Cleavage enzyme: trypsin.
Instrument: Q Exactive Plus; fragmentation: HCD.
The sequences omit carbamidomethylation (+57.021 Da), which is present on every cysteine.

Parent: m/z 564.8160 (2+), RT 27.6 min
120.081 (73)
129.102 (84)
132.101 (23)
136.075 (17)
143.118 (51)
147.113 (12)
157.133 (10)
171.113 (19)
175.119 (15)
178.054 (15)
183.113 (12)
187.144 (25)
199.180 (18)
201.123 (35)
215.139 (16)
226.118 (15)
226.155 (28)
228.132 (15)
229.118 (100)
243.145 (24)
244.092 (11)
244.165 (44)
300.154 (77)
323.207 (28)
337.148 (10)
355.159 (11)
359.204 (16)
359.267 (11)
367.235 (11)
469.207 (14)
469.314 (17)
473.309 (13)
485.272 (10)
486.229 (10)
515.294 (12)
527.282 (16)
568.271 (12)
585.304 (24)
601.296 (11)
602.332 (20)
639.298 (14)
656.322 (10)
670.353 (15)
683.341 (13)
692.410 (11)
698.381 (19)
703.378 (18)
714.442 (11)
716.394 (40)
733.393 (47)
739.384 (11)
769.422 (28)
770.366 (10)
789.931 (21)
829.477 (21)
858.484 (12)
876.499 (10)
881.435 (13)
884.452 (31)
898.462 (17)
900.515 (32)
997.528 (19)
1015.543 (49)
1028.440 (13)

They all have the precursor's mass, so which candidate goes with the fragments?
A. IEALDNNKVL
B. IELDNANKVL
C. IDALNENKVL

Best fit: C
Series b and y, matched ions: 8 for A, 8 for B and 14 for C.

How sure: very high
What each peak is: 132.10: y1, 359.27: y3, 473.31: y4, 716.39: y6, 829.48: y7, 900.52: y8, 1015.54: y9, 229.12: b2, 300.15: b3, 527.28: b5, 656.32: b6, 770.37: b7, 898.46: b8, 997.53: b9, 698.38: y6-H2O, 639.30: b6-NH3, 881.44: b8-NH3, 201.12: a2, 486.23: int(NENK)